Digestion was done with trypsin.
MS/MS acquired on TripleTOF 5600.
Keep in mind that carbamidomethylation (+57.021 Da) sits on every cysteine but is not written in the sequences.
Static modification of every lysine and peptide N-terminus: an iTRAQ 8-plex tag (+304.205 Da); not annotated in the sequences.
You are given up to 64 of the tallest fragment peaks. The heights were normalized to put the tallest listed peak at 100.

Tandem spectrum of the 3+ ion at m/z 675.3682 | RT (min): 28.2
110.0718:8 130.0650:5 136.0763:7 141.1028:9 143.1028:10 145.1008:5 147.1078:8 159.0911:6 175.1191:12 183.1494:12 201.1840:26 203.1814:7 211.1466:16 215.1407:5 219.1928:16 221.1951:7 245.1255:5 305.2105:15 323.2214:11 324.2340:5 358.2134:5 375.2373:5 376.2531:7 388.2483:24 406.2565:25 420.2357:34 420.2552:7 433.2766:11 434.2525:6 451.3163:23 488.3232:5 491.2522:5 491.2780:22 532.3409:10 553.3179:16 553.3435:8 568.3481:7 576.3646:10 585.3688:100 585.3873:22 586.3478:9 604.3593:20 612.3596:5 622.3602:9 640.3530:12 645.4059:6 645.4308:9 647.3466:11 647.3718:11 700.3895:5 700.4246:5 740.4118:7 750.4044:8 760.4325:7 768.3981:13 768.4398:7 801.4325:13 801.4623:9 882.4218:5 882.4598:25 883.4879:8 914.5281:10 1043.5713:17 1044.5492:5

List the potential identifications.
TFSQNVELTDPIISR (very high)

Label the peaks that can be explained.
y1 (175.1191) | y2-NH3 (245.1255) | intact tag (305.2105) | y3-NH3 (358.2134) | y3 (375.2373) | b1 (406.2565) | y4 (488.3232) | b2 (553.3179) | y5-NH3 (568.3481) | y5 (585.3688) | a3 (612.3596) | b3-H2O (622.3602) | b3 (640.3530) | y6 (700.3895) | b4-H2O (750.4044) | y7 (801.4325) | b5 (882.4598) | y8 (914.5281) | y9 (1043.5713)

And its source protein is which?
DNA replication licensing factor MCM2 (Ahy_A01g001093, A0A445EM19), residues 669 to 683 (not unique: other genes encoding it, 1).

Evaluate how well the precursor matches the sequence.
Error in ppm: -3.2 (calculated m/z 675.3704).

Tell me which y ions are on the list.
y1, y3, y4, y5, y6, y7, y8 and y9.